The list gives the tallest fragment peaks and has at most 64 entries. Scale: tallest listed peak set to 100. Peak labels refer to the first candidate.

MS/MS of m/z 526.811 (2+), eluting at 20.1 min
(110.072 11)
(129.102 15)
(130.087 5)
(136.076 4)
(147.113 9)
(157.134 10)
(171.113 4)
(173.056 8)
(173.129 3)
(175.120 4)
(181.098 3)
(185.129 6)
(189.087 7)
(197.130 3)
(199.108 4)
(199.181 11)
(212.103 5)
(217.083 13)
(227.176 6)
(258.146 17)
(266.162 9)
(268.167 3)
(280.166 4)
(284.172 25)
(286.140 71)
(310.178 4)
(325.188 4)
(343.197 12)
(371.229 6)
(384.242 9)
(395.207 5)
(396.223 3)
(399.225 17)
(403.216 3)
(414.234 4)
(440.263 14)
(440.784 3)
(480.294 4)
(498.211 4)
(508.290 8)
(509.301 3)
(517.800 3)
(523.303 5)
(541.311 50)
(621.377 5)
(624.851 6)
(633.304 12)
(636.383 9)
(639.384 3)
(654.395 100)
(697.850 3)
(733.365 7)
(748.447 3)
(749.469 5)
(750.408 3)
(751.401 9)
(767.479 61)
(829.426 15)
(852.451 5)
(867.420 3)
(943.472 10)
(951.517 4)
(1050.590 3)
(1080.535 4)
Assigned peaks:
mz,ion
147.113,y1
284.172,y2
440.263,y4
541.311,y5
654.395,y6
767.479,y7
384.242,y7^2+
440.784,y8^2+
173.056,b2
286.140,b3
399.225,b4
129.102,y1-H2O
130.087,y1-NH3
266.162,y2-H2O
523.303,y5-H2O
636.383,y6-H2O
749.469,y7-H2O
258.146,a3
371.229,a4
517.800,parent-H2O^2+
171.113,int. GL
199.181,int. LI-CO
227.176,int. LI
395.207,int. TGVH
110.072,immonium H
Candidate sequences:
1. DGLIITGVHK	very strong
Chemical formula: C47H81N13O14
Theoretical neutral mass: 1051.6026 Da
Intensity explained: 69%
Protein: 3-phosphoshikimate 1-carboxyvinyltransferase (aroA, Q6LXY8)
Position in protein: 362-371
Organism: Methanococcus maripaludis
Measured neutral mass: 1051.607 Da
Probably mixed in: SEIPTVVTPTKDYK [z=3] - b2 217.083, y2 310.178, y6 751.401, y7 852.451, y8 951.517, y9 1050.590

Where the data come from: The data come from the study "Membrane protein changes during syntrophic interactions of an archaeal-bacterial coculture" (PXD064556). Organisms in this study: Nitratidesulfovibrio vulgaris str. Hildenborough and Methanococcus maripaludis S2. Recorded for this sample: treatment: monoculture; material: whole cells; medium: CCMA medium, anaerobic, 37 °C; time: stationary phase. The proteins were cleaved with trypsin. The mass spectrometer used was Orbitrap Exploris 480, with HCD as the fragmentation method.